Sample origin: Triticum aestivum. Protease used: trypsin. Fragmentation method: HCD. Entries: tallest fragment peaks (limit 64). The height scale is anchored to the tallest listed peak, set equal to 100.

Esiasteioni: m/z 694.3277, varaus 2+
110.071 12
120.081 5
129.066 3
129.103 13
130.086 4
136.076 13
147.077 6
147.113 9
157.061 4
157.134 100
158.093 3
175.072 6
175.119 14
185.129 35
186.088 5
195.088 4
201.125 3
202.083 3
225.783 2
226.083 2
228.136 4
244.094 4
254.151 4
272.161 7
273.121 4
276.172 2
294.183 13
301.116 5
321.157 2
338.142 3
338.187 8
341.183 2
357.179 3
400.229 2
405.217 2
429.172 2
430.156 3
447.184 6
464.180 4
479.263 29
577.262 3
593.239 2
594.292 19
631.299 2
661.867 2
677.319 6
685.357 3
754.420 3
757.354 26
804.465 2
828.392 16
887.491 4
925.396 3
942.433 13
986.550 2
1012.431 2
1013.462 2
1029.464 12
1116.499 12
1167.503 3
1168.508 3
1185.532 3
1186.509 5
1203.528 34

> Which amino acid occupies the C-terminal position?
K = lysine.

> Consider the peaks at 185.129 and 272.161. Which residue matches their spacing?
Between the peaks lies a gap of 87.032, matching serine (S), for which the residue mass is 87.032.

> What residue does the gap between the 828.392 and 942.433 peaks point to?
The observed gap, 114.041, agrees with the residue mass of asparagine (N), 114.043.

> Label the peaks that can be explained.
* 120.081 = imm F
* 129.103 = y1-H2O
* 130.086 = y1-NH3
* 136.076 = imm Y
* 147.077 = internal-SS-CO
* 147.113 = y1
* 157.061 = internal-SS-H2O
* 157.134 = a2
* 158.093 = internal-NA-CO
* 175.072 = internal-SS
* 185.129 = b2
* 186.088 = internal-NA
* 201.125 = internal-IS
* 202.083 = internal-SN
* 254.151 = b3-H2O
* 272.161 = b3
* 273.121 = internal-SNA
* 276.172 = y2-H2O
* 294.183 = y2
* 301.116 = internal-DGQ
* 341.183 = b4-H2O
* 405.217 = y3-NH3
* 464.180 = internal-NAYD
* 479.263 = y4
* 577.262 = y5-NH3
* 594.292 = y5
* 631.299 = b7
* 757.354 = y6
* 828.392 = y7
* 942.433 = y8
* 1012.431 = y9-NH3
* 1029.464 = y9
* 1116.499 = y10
* 1186.509 = y11-NH3
* 1203.528 = y11

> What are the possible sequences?
  AISSSNAYDGQFK (prob. 0.99)

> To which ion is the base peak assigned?
The m/z 157.134 peak is a2, meaning the first 2 residues (AI), charge 1+, minus CO.

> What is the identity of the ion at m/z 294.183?
The m/z 294.183 peak is y2, meaning the last 2 residues (FK), charge 1+.

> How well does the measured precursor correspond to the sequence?
The calculated m/z equals 694.3281; accordingly, the error equals -0.5 ppm.